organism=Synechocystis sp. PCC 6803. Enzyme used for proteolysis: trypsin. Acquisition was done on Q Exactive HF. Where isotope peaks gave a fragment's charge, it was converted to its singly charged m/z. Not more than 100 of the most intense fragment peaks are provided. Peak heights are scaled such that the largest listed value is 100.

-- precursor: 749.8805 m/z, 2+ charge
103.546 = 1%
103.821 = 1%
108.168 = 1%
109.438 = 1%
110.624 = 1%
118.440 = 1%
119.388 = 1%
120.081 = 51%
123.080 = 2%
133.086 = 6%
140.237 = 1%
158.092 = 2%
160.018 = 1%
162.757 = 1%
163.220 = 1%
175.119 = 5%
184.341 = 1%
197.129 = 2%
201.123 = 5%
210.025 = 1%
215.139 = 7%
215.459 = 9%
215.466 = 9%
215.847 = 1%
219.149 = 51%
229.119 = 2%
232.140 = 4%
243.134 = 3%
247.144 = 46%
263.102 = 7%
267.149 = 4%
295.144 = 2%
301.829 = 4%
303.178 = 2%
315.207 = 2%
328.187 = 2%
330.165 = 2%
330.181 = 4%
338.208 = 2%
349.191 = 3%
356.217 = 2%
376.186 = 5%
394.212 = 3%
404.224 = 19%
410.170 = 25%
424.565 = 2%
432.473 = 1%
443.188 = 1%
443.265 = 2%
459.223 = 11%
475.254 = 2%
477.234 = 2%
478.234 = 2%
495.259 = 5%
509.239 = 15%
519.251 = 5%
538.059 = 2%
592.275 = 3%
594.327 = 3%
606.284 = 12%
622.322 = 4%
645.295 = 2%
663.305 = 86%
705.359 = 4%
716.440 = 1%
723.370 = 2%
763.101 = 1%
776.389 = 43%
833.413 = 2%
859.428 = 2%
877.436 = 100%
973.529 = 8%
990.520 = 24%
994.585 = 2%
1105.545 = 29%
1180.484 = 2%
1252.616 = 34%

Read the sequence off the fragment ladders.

The precursor sits at m/z 749.8805 with charge 2+, so the neutral mass is 1497.746 Da.

The y-ion series, read from the C-terminus, with a start of 19.018 (water plus a proton):
y1 175.119: +156.101 = R
y2 232.140: +57.021 = G
y3 303.178: +71.038 = A
y4 404.224: +101.046 = T
y5 519.251: +115.027 = D
y6 606.284: +87.033 = S
y7 663.305: +57.021 = G
y8 776.389: +113.084 = L/I
y9 877.436: +101.047 = T
y10 990.520: +113.084 = L/I
y11 1105.545: +115.025 = D
y12 1252.616: +147.071 = F
Difference between MH+ and the last y ion: 246.14 = a mass that would fit F + V

b ladder from the N-terminus, baseline proton = 1.007:
b2 247.144: +246.137 = a mass that would fit F + V
b3 394.212: +147.068 = F
b4 509.239: +115.027 = D
b5 622.322: +113.083 = L/I
b6 723.370: +101.048 = T

Putting the steps together: (246.137 Da)FDLTLGSDTAGR. This is not a full sequence. L stands for leucine or isoleucine, which have the same mass.

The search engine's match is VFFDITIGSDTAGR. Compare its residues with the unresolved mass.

246.137: VF, 246.137 by calculation
The whole peptide comes to 1497.746 Da, against 1497.746 measured.

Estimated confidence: secure
Identified fragments:
- y9, 877.436
- y7, 663.305
- imm F, 120.081
- a2, 219.149
- b2, 247.144
- y8, 776.389
- y12, 1252.616
- y11, 1105.545
- internal-FFD, 410.170
- y10, 990.520
- y4, 404.224
- b4, 509.239
- y6, 606.284
- internal-IT, 215.139
- internal-FD, 263.102
- internal-FDI, 376.186
- internal-DI-CO, 201.123
- y1, 175.119
- y5, 519.251
- b6-H2O, 705.359
- internal-FF-CO, 267.149
- y2, 232.140
- b5, 622.322
- b3, 394.212
- a5, 594.327
- y3, 303.178
- y1-NH3, 158.092
- y9-H2O, 859.428
- internal-DI, 229.119
- b6, 723.370
- internal-DIT, 330.165
- internal-FF, 295.144
- internal-FDIT, 477.234
- y7-H2O, 645.295
- internal-IT-H2O, 197.129